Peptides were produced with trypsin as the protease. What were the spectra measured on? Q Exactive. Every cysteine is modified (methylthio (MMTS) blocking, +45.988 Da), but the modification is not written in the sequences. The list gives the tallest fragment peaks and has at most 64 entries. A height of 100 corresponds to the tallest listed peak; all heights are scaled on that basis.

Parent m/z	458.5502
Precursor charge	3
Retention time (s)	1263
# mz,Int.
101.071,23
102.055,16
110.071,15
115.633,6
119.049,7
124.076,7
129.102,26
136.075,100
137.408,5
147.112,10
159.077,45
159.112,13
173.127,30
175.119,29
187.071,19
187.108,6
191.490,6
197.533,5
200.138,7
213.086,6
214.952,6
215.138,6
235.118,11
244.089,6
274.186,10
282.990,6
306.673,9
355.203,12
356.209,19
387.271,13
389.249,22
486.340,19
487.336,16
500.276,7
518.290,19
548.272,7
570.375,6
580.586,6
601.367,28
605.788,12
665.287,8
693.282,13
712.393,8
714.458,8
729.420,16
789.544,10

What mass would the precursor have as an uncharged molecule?
From (m/z − 1.00728) × 3 we get 1372.629 Da.

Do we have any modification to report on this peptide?
None to report.

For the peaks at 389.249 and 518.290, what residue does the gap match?
Measured gap 129.041 versus residue mass 129.043: a match to glutamate (E).

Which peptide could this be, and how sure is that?
YDREEYETLR (prob. 99%)

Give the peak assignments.
| m/z | ion |
|---|---|
| 102.06 | imm E |
| 136.08 | imm Y |
| 175.12 | y(1) |
| 389.25 | y(3) |
| 500.28 | y(4)-H2O |
| 518.29 | y(4) |
| 548.27 | y(8)(2+) |
| 605.79 | y(9)(2+) |
| 665.29 | a(5) |
| 693.28 | b(5) |

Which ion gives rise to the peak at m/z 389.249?
m/z: 389.249 | Ion: y(3) | Description: the last 3 residues (TLR), charge 1+

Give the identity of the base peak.
The ion imm Y gives the peak at m/z 136.075; it corresponds to the immonium ion of tyrosine.